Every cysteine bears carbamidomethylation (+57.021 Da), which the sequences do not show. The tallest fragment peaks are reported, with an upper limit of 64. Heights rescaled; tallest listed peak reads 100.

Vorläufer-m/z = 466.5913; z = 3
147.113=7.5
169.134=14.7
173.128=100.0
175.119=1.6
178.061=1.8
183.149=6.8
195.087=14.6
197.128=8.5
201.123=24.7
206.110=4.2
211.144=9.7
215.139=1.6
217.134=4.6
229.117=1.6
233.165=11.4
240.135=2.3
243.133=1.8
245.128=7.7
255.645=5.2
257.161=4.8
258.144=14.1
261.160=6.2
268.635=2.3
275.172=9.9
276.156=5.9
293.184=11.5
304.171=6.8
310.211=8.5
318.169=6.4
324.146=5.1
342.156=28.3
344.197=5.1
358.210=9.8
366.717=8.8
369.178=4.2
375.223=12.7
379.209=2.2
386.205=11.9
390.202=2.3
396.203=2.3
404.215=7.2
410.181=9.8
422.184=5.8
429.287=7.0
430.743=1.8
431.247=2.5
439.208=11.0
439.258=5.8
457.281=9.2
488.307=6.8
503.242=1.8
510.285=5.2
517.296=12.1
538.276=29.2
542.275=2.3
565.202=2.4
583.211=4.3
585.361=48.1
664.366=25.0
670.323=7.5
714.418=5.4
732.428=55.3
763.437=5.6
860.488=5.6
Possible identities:
* GHFPVPVFLEQK	99%
Mods: none
Formula: C68H100N16O16
Monoisotopic mass: 1396.7503 Da
Explained intensity: 33%
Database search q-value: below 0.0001
Protein's organism: Bdellovibrio bacteriovorus
Residues whose order the peaks leave open: G1-H2
Labelled peaks:
147.113=7.5 "y_1"
169.134=14.7 "unknown"
173.128=100.0 "unknown"
175.119=1.6 "unknown"
178.061=1.8 "unknown"
183.149=6.8 "unknown"
195.087=14.6 "b_2"
197.128=8.5 "unknown"
201.123=24.7 "unknown"
206.110=4.2 "unknown"
211.144=9.7 "unknown"
215.139=1.6 "unknown"
217.134=4.6 "unknown"
229.117=1.6 "unknown"
233.165=11.4 "unknown"
240.135=2.3 "unknown"
243.133=1.8 "unknown"
245.128=7.7 "unknown"
255.645=5.2 "unknown"
257.161=4.8 "y_2-H2O"
258.144=14.1 "y_2-NH3"
261.160=6.2 "unknown"
268.635=2.3 "unknown"
275.172=9.9 "y_2"
276.156=5.9 "unknown"
293.184=11.5 "unknown"
304.171=6.8 "unknown"
310.211=8.5 "unknown"
318.169=6.4 "b_6²⁺"
324.146=5.1 "b_3-H2O"
342.156=28.3 "b_3"
344.197=5.1 "int FPV"
358.210=9.8 "unknown"
366.717=8.8 "unknown"
369.178=4.2 "unknown"
375.223=12.7 "unknown"
379.209=2.2 "unknown"
386.205=11.9 "y_3-H2O"
390.202=2.3 "int FLE"
396.203=2.3 "unknown"
404.215=7.2 "y_3"
410.181=9.8 "unknown"
422.184=5.8 "unknown"
429.287=7.0 "unknown"
430.743=1.8 "y_7²⁺"
431.247=2.5 "unknown"
439.208=11.0 "b_4"
439.258=5.8 "unknown"
457.281=9.2 "int PVFL"
488.307=6.8 "unknown"
503.242=1.8 "unknown"
510.285=5.2 "a_5"
517.296=12.1 "y_4"
538.276=29.2 "b_5"
542.275=2.3 "unknown"
565.202=2.4 "unknown"
583.211=4.3 "unknown"
585.361=48.1 "unknown"
664.366=25.0 "y_5"
670.323=7.5 "unknown"
714.418=5.4 "unknown"
732.428=55.3 "unknown"
763.437=5.6 "y_6"
860.488=5.6 "y_7"
Probably mixed in: SIFPLVEK/2 at m/z 466.78, with b_2 = 201.123; y_2 = 276.156; y_3 = 375.223; y_4 = 488.307; y_5 = 585.361; y_6 = 732.428

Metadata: The proteins had been digested by trypsin. MS2 fragmentation method: HCD.